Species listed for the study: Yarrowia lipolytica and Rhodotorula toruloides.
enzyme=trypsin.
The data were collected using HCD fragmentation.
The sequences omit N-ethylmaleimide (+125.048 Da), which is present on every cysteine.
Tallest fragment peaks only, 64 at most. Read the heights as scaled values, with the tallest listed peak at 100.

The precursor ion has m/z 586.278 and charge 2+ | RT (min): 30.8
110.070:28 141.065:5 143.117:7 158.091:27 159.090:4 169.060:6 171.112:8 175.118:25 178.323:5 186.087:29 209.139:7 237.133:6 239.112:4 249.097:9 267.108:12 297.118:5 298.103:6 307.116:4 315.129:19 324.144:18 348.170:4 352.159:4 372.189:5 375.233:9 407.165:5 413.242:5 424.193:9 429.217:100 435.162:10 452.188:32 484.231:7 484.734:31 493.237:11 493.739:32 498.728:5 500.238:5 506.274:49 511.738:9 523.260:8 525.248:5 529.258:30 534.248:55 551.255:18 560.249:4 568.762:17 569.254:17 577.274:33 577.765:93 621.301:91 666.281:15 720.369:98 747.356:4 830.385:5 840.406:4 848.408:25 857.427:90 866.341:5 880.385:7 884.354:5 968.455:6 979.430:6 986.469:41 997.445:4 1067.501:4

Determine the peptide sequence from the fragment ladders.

In neutral form, the 2+ precursor at m/z 586.278 has a mass of 1170.541 Da.

Reading the y ions from the C-terminus, with water plus a proton (19.018) as the start:
y1 175.118: +156.100 = R
y3 375.233: +200.115 = perhaps L/I + S, or T + V (order unknown)
y4 506.274: +131.041 = M
y5 621.301: +115.027 = D
y6 720.369: +99.068 = V
y7 857.427: +137.058 = H
y8 986.469: +129.042 = perhaps E
From the last y ion to the whole peptide (MH+): 185.08 = perhaps A + N, or G + Q (order unknown)

Here is the b series, read from the N-terminus and starting from a proton (1.007):
b2 186.087: +185.080 = perhaps A + N, or G + Q (order unknown)
b3 315.129: +129.042 = perhaps E
b4 452.188: +137.059 = H
b5 551.255: +99.067 = V
b6 666.281: +115.026 = D
b8 884.354: +218.073 = perhaps A + M(+15.99), or M + S (order unknown)
b9 997.445: +113.091 = L/I
Final b -> MH+ less water: 156.09 = R

The complement of y 375.233 lies 87.03 from b 884.354: S

What the steps support is [185.080 Da][129.042 Da]HVDMSLR; they leave the rest open. Mass does not tell L from I, so L stands for either.

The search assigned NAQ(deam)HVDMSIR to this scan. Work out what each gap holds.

185.080: NA, 185.080 by calculation
129.042: Q(deam), 129.043 by calculation
The peptide's calculated mass is 1170.545 Da.

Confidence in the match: almost certain, 99%
Fragment assignments: 110.07: Imm-H | 158.09: a(2)+ | 169.06: b(2)-NH3+ | 175.12: y(1)+ | 186.09: b(2)+ | 209.14: int(HV-CO) | 237.13: int(HV) | 239.11: int(Q(deam)H-CO) | 267.11: int(Q(deam)H) | 297.12: b(3)-H2O+ | 298.10: b(3)-NH3+ | 315.13: b(3)+ | 352.16: int(HVD) | 375.23: y(3)+ | 424.19: a(4)+ | 429.22: y(7)++ | 435.16: b(4)-NH3+ | 452.19: b(4)+ | 484.73: y(8)-H2O++ | 493.74: y(8)++ | 506.27: y(4)+ | 523.26: a(5)+ | 529.26: y(9)++ | 551.26: b(5)+ | 577.27: p-H2O++ | 577.77: p-NH3++ | 621.30: y(5)+ | 666.28: b(6)+ | 720.37: y(6)+ | 840.41: y(7)-NH3+ | 857.43: y(7)+ | 866.34: b(8)-H2O+ | 884.35: b(8)+ | 968.46: y(8)-H2O+ | 979.43: b(9)-H2O+ | 986.47: y(8)+ | 997.45: b(9)+